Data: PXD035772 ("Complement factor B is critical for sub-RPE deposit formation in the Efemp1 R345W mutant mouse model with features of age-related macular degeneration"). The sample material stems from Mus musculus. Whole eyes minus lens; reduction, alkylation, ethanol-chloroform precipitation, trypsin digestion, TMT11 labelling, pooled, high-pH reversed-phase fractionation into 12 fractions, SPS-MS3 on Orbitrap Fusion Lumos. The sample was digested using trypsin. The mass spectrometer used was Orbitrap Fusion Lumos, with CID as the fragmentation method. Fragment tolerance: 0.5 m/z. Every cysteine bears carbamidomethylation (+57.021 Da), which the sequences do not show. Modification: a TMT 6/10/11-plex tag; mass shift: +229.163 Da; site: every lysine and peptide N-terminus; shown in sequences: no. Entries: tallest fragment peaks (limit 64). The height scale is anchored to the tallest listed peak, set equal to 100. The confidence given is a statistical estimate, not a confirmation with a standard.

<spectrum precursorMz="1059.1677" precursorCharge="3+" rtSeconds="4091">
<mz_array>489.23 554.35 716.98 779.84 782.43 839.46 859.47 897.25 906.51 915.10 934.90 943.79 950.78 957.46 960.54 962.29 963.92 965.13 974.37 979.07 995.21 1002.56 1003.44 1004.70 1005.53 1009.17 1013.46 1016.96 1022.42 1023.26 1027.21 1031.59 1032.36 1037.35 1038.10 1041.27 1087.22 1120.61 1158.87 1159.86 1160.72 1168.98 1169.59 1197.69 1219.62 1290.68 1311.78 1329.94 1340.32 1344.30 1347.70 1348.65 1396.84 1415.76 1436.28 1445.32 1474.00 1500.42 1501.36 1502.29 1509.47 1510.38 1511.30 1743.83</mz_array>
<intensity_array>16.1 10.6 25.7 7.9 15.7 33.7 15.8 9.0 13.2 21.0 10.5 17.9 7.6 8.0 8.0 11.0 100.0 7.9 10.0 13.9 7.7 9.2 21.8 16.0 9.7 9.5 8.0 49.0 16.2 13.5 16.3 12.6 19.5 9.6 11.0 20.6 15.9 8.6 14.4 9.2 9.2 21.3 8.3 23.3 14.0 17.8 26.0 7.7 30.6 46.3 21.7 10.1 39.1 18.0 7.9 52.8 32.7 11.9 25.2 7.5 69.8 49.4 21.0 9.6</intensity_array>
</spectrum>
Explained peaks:
  489.23 y5
  859.47 y9
  1003.44 y11
  716.98 y15²⁺
  915.10 y19²⁺
  943.79 y20²⁺
  979.07 y21²⁺
  1120.61 y24²⁺
  1168.98 y25²⁺
  779.84 y25³⁺
  1197.69 y26²⁺
  1311.78 y28²⁺
  1340.32 y29²⁺
  1396.84 y30²⁺
  1445.32 y31²⁺
  963.92 y31³⁺
  554.35 b4
  782.43 b6
  839.46 b7
  1219.62 b11
  1290.68 b12
  1347.70 b13
  1743.83 b17
  1022.42 b20²⁺
  1087.22 b21²⁺
  1158.87 b23²⁺
  1344.30 b27²⁺
  1501.36 b31²⁺
  1436.28 y31-H2O²⁺
  1031.59 b9-H2O
  1348.65 b13 isotope
Proposed sequence: GPP(+15.99)GPMGPP(+15.99)GLAGPP(+15.99)GESGREGSP(+15.99)GAEGSP(+15.99)GR
How sure: fair, 65%
Also possible: something else (speculative, 35%)
Measured neutral mass: 3174.481 Da